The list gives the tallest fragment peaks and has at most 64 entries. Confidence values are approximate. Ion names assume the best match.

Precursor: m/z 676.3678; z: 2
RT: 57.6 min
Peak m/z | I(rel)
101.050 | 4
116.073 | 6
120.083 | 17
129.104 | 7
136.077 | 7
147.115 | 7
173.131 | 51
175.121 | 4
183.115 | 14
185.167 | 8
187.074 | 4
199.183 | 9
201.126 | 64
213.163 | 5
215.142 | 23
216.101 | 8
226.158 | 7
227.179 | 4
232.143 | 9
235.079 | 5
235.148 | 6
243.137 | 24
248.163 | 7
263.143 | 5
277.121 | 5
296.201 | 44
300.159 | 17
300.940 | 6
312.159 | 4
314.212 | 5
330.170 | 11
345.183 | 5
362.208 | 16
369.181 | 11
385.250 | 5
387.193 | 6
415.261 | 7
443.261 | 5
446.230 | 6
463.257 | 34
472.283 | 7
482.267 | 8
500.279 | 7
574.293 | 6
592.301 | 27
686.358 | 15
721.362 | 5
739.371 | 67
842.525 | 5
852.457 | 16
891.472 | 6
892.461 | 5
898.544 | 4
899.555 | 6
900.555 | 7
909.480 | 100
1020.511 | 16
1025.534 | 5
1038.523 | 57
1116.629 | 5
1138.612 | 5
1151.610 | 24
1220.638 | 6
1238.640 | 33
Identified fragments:
147.115 → y1 +K
248.163 → y2 +T
362.208 → y3 +N
463.257 → y4 +T
592.301 → y5 +E
739.371 → y6 +F
852.457 → y7 +L
909.480 → y8 +G
1038.523 → y9 +E
1151.610 → y10 +L
1238.640 → y11 +S
201.126 → b2 +IS
314.212 → b3 +L
443.261 → b4 +E
500.279 → b5 +G
129.104 → y1-H2O
345.183 → y3-NH3
446.230 → y4-NH3
574.293 → y5-H2O
721.362 → y6-H2O
891.472 → y8-H2O
892.461 → y8-NH3
1020.511 → y9-H2O
1220.638 → y11-H2O
183.115 → b2-H2O
296.201 → b3-H2O
482.267 → b5-H2O
173.131 → a2
415.261 → a4
472.283 → a5
187.074 → int. EG
215.142 → int. LE-CO
216.101 → int. TN
243.137 → int. LE
277.121 → int. FE
300.159 → int. LEG
312.159 → int. SLE-H2O
330.170 → int. SLE
387.193 → int. SLEG
120.083 → imm(F)
Top candidate: ISLEGLFETNTK [99%]
Precursor mass error: +13.3 ppm
Matched intensity: 84%
Cleavages seen: 11 of 11
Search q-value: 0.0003
From protein: Polyketide cyclase (C122C_0636, A0A9Q3SZL0)
Species: Leuconostoc gasicomitatum
Residues whose order the peaks leave open: none

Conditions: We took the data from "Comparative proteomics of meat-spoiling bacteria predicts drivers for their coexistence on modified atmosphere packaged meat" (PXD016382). Conditions of this sample: material: bacterial cells; medium: meat simulation medium; time: exponential growth phase. The peptides result from digestion with trypsin. Setup: Q Exactive HF-X, HCD.